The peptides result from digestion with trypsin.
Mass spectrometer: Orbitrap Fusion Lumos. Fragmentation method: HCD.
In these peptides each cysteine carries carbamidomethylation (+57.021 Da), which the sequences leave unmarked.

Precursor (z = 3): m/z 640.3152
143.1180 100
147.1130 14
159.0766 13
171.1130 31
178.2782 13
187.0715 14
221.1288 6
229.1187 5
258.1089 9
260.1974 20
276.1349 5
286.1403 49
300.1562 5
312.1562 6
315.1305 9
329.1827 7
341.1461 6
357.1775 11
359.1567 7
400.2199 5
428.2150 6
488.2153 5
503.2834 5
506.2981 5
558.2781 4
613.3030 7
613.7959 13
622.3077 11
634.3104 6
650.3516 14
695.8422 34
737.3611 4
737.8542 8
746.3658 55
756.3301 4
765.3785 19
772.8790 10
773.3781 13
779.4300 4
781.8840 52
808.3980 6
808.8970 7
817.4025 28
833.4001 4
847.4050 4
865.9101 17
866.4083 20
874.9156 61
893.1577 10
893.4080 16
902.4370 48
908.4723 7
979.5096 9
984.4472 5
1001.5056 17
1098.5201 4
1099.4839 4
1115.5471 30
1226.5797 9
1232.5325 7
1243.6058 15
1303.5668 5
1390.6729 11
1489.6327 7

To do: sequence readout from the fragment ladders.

The precursor is at m/z 640.3152, its charge is 3+, and its neutral mass is 1917.924 Da.

y series (read from the C-terminus; start 19.018, water plus a proton):
y1 147.1130: +128.0952 = K
y2 260.1974: +113.0844 = L/I
y4 503.2834: +243.0860 = a gap that fits D + Q, or E + N, or G + W (order open)
y5 650.3516: +147.0682 = F
y6 765.3785: +115.0269 = D
y7 902.4370: +137.0585 = H
y8 1001.5056: +99.0686 = V
y9 1115.5471: +114.0415 = N
y10 1243.6058: +128.0587 = Q
y11 1390.6729: +147.0671 = F
The whole peptide (MH+) lies 528.26 above the last y ion, matching a gap, left open

The b series goes from the N-terminus, and its starting value is a proton (1.007):
b2 171.1130: +170.1057 = a gap that fits A + V, or G + L/I (order open)
b3 286.1403: +115.0273 = D
b4 357.1775: +71.0372 = A
b5 428.2150: +71.0375 = A

Between the cleavages of b 428.2150 and y 1390.6729, by the precursor mass: 101.05 = T

So far the sequence reads [170.1057]DAATFQNVHDF[243.0860]LK, with masses in place of the unread parts. L stands for leucine or isoleucine, which have the same mass.

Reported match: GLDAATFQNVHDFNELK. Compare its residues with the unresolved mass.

170.1057 Da is GL, whose residues add up to 170.106.
243.0860 Da is NE, whose residues add up to 243.086.
Peptide mass: 1917.922 Da (calculated).

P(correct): 99%
Fragment assignments:
  143.1180 a2
  874.9156 y15++
  746.3658 y12++
  781.8840 y13++
  286.1403 b3
  902.4370 y7
  695.8422 y11++
  171.1130 b2
  1115.5471 y9
  817.4025 y14++
  260.1974 y2
  866.4083 y15-NH3++
  765.3785 y6
  1001.5056 y8
  865.9101 y15-H2O++
  1243.6058 y10
  147.1130 y1
  187.0715 internal DA
  650.3516 y5
  613.7959 y10-NH3++
  159.0766 internal DA-CO
  773.3781 y13-NH3++
  357.1775 b4
  622.3077 y10++
  1390.6729 y11
  772.8790 y13-H2O++
  1226.5797 y10-NH3
  258.1089 internal DAA
  737.8542 y12-NH3++
  359.1567 internal DAAT
  613.3030 y10-H2O++
  808.8970 y14-NH3++
  329.1827 a4
  634.3104 prec-H2O+++
  808.3980 y14-H2O++
  428.2150 b5
  229.1187 internal LD
  400.2199 a5
  300.1562 internal LDA
  503.2834 y4
  276.1349 internal FQ
  1098.5201 y9-NH3
  558.2781 y9++
  737.3611 y12-H2O++